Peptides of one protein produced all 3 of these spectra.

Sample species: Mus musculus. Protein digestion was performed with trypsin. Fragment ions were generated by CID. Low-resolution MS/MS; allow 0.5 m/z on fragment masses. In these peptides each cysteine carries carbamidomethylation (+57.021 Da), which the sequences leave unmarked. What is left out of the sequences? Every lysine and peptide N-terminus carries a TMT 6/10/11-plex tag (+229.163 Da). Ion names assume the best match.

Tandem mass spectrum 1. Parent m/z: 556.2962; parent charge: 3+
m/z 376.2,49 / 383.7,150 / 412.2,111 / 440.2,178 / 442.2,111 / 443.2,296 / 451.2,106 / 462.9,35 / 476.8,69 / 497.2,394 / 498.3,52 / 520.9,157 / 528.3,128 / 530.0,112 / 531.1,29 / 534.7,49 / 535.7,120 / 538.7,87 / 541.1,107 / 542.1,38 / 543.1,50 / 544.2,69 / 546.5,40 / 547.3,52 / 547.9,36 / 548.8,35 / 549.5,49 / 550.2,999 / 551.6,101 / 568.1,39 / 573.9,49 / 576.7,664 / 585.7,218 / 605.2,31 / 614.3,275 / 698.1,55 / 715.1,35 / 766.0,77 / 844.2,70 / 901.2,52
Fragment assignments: 440.2 y4, 497.2 y5 +G, 568.1 y6 +A, 383.7 y8++ +PT, 412.2 y9++ +G, 476.8 y10++ +E, 715.1 b4, 844.2 b5 +E, 901.2 b6 +G, 451.2 b6++, 585.7 b9++ +PTA, 614.3 b10++ +G, 541.1 b8-H2O++, 576.7 b9-H2O++, 498.3 y5 iso1
Likeliest peptide: LDWAEGPTAGPAPR (prob. 99%)

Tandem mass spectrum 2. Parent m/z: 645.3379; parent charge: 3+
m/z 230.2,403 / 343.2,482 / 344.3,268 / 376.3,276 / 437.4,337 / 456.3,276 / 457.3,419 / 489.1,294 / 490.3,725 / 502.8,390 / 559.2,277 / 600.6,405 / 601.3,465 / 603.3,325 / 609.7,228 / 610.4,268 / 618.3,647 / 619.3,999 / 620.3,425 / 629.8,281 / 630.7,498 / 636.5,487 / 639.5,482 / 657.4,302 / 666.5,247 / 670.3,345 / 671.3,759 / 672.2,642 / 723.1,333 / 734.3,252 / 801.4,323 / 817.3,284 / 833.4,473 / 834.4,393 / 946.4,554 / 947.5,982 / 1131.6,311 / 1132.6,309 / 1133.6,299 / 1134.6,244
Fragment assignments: 490.3 y4, 603.3 y5 +L, 817.3 y7 +TL, 437.4 b5++, 502.8 b6++ +M, 559.2 b7++ +L, 609.7 b8++ +T, 666.5 b9++ +L, 723.1 b10++ +L, 639.5 parent-H2O+++
Likeliest peptide: NHTYQMLTLLAEDR (prob. 99%)

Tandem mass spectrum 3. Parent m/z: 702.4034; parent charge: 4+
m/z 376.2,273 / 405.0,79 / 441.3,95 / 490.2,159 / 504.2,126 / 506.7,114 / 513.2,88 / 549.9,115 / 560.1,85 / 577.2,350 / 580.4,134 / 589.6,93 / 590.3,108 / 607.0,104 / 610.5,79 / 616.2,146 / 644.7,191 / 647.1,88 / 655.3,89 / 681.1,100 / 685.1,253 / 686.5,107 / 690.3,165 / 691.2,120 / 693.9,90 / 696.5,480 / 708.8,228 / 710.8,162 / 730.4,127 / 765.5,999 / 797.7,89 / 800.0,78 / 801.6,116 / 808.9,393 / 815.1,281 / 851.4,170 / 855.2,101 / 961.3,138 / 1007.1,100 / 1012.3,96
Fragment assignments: 376.2 y1 +K, 513.2 y2 +H, 851.4 y6, 797.7 y13++, 616.2 y15+++ +HN, 685.1 b4, 961.3 b6 +YI, 549.9 b7++ +H, 607.0 b8++ +N, 708.8 b10++ +GF, 765.5 b11++ +L, 815.1 b12++ +V, 1007.1 b16++, 610.5 y15-NH3+++
Likeliest peptide: QLVDYIHNGFLVPVMGPALHK (prob. 99%)

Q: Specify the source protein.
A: FHF complex subunit HOOK-interacting protein 1B (Fhip1b, Q3U2I3).

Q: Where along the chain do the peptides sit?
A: NHTYQMLTLLAEDR (71-84), QLVDYIHNGFLVPVMGPALHK (321-341), LDWAEGPTAGPAPR (838-851).

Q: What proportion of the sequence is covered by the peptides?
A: Coverage = 49/975 residues = 5%.